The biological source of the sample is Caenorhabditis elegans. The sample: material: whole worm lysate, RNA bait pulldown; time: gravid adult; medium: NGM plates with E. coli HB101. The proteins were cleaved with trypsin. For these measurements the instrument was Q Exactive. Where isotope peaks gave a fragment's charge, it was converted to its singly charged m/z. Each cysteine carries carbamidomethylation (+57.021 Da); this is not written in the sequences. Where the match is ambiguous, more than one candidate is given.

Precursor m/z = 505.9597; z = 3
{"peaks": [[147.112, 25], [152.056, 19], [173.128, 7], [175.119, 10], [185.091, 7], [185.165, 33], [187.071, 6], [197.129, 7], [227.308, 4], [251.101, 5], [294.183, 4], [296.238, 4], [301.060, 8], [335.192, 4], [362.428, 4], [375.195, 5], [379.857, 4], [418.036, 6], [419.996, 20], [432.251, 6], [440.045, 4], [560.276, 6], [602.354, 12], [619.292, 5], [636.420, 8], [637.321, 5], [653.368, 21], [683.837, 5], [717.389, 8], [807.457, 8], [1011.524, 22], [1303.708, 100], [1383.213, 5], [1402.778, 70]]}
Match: IVARPVYN[+0.9840]GITGVR [high, 99%]
Molecular formula: C68H114N20O19
Calculated mass: 1514.8569 Da
Bond coverage: 7 of 13
Neutral mass: 1514.857 Da
Peaks accounted for: 175.119: y1; 185.165: a2; 197.129: internal PV; 432.251: y4; 602.354: y6; 636.420: b6; 717.389: y7; 1303.708: y12; 1402.778: y13